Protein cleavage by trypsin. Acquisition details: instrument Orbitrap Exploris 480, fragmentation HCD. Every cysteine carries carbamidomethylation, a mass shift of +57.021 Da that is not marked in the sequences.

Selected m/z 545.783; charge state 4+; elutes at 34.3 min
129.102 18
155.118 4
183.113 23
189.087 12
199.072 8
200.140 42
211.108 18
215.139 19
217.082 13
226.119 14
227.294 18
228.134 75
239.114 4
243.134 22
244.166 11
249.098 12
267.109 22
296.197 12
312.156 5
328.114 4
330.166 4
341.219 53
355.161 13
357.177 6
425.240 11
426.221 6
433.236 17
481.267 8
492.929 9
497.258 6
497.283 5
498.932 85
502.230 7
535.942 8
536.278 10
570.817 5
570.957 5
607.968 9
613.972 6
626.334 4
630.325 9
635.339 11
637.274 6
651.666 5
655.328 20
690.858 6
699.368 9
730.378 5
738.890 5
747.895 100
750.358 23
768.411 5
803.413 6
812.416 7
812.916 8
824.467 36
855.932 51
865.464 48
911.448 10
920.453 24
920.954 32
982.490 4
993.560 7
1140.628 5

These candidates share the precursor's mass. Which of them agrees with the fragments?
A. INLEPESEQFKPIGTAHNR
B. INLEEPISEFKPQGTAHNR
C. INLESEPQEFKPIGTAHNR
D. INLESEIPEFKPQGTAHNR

Candidate C.

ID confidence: 0.99
Peak assignments: 189.09 -> int. ES-CO, 199.07 -> int. ES-H2O, 200.14 -> a2+, 211.11 -> b2-NH3+, 215.14 -> int. LE-CO, 217.08 -> int. ES, 226.12 -> int. PQ, 228.13 -> b2+, 243.13 -> int. LE, 312.16 -> int. LES-H2O, 330.17 -> int. LES, 341.22 -> b3+, 355.16 -> int. EPQ, 357.18 -> int. NLE, 426.22 -> y3+, 433.24 -> y8++, 497.26 -> y4+, 497.28 -> y9++, 498.93 -> y13+++, 502.23 -> int. PQEF, 570.82 -> y10++, 570.96 -> y15+++, 613.97 -> y16+++, 626.33 -> y11-H2O++, 630.33 -> int. PQEFK, 635.34 -> y11++, 651.67 -> y17+++, 655.33 -> y6+, 690.86 -> y12-NH3++, 699.37 -> y12++, 738.89 -> y13-H2O++, 747.90 -> y13++, 768.41 -> y7+, 803.41 -> y14-H2O++, 812.42 -> y14++, 812.92 -> y14++ isotope, 855.93 -> y15++, 865.46 -> y8+, 911.45 -> b8+, 920.45 -> y16++, 920.95 -> y16++ isotope, 993.56 -> y9+, 1140.63 -> y10+